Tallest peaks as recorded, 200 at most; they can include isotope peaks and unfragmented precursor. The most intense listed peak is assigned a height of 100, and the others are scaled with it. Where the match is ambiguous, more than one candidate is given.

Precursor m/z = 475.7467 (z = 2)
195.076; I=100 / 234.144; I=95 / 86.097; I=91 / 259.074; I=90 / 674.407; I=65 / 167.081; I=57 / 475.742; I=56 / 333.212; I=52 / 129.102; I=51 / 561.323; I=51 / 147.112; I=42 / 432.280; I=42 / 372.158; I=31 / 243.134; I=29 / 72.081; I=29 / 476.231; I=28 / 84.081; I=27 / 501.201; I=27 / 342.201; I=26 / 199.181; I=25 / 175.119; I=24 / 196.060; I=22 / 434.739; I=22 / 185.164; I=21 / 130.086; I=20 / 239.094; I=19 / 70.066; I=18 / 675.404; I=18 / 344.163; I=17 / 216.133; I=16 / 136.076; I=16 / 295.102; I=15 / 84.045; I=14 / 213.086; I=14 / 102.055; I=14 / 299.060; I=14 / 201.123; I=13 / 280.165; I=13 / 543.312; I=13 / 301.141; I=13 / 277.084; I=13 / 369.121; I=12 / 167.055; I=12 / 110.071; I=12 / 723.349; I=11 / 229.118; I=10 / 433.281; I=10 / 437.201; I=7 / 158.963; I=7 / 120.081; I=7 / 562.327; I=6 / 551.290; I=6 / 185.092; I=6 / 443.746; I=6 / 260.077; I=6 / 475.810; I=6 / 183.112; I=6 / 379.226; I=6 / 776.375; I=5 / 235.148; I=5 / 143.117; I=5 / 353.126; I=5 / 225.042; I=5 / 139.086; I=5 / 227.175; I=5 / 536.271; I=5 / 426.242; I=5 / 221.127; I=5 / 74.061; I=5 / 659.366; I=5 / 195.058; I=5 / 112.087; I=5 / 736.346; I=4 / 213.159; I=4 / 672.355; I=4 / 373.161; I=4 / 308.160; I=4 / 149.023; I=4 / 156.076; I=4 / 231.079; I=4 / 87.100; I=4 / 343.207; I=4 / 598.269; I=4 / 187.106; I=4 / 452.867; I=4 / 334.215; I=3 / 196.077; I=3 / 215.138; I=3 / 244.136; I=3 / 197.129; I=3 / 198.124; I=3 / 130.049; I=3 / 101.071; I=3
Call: EM(+15.99)LEVVSK (confidence 99%)
Mods: oxidation on M2 | Molecular formula: C40H71N9O15S | Mass error: -0.2 ppm | Explained intensity: 61% | Bond coverage: 6 of 7 | Observed mass: 949.479 Da | Stretches of unproven order: E1-M2
Peak identities:
Imm-V: 72.081
Imm-E-H2O: 84.045
Imm-K-NH3: 84.081
Imm-L/I: 86.097
Imm-L/I iso1: 87.100
a1: 102.055
y1-H2O: 129.102
y1-NH3: 130.086
y1: 147.112
int VS: 187.106
int EV-CO: 201.123
b2-CH4SO: 213.086
int LE-CO: 215.138
y2-H2O: 216.133
int EV: 229.118
y2: 234.144
y2 iso1: 235.148
int LE: 243.134
int LE iso1: 244.136
b2-H2O: 259.074
b2-H2O iso1: 260.077
b2: 277.084
y3: 333.212
y3 iso1: 334.215
int LEV: 342.201
int LEV iso1: 343.207
b3-H2O: 372.158
b3-H2O iso1: 373.161
y4: 432.280
y4 iso1: 433.281
p-CH4SO++: 443.746
p++: 475.742
b4-H2O: 501.201
y5-H2O: 543.312
y5: 561.323
y5 iso1: 562.327
y6: 674.407
y6 iso1: 675.404

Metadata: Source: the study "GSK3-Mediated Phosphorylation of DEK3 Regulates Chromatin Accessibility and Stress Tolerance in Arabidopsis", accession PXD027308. This one is from Arabidopsis thaliana. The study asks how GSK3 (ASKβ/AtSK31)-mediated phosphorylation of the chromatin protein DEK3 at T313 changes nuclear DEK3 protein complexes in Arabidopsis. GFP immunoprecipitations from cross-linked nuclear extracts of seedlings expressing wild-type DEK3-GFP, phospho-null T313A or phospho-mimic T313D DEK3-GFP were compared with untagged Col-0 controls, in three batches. The sample: material: seedling nuclei; time: 10 days old; genotype: DEK3 T313A-GFP (phospho-null); treatment: GFP immunoprecipitation; extract: anti-GFP pull-down of cross-linked nuclear extract. Proteolysis: trypsin. Instrument: Q Exactive, HCD.